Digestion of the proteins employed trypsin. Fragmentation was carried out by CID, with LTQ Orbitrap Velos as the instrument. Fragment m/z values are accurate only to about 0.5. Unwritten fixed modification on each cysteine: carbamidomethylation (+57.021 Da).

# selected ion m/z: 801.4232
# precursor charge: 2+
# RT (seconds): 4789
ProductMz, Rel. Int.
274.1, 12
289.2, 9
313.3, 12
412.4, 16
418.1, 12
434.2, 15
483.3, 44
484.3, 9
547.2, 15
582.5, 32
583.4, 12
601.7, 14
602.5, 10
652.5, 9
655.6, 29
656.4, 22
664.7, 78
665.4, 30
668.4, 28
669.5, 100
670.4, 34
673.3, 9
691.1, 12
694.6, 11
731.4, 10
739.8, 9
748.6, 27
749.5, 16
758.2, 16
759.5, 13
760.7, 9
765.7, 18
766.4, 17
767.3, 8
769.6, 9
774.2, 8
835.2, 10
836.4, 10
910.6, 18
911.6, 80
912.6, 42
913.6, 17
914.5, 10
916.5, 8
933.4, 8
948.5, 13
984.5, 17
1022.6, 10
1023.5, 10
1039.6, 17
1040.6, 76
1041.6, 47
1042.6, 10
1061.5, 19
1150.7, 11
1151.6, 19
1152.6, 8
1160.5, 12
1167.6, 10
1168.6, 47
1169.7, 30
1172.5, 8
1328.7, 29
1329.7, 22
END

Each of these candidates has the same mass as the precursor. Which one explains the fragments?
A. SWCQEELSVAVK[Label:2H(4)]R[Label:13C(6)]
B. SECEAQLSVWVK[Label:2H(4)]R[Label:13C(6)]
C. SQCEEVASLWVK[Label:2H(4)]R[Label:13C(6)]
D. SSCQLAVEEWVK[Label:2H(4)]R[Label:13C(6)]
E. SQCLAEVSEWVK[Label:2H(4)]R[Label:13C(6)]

A fits best. Ion types: b and y; matched: 15 for A, 3 for B, 4 for C, 3 for D and 5 for E.

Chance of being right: 0.99
Annotated peaks: 669.5 (y_6+), 911.6 (y_8+), 664.7 (y_11++), 1040.6 (y_9+), 1041.6 (y_9+ iso1), 1168.6 (y_10+), 483.3 (y_4+), 912.6 (y_8+ iso1), 670.4 (y_6+ iso1), 582.5 (y_5+), 1169.7 (y_10+ iso1), 1328.7 (y_11+), 1329.7 (y_11+ iso1), 758.2 (y_12++), 412.4 (y_3+), 434.2 (b_3+), 691.1 (b_5+), 313.3 (y_2+), 583.4 (y_5+ iso1), 274.1 (b_2+), 1022.6 (y_9-H2O+), 673.3 (b_5-H2O+), 484.3 (y_4+ iso1), 933.4 (b_7+), 1172.5 (b_10-H2O+)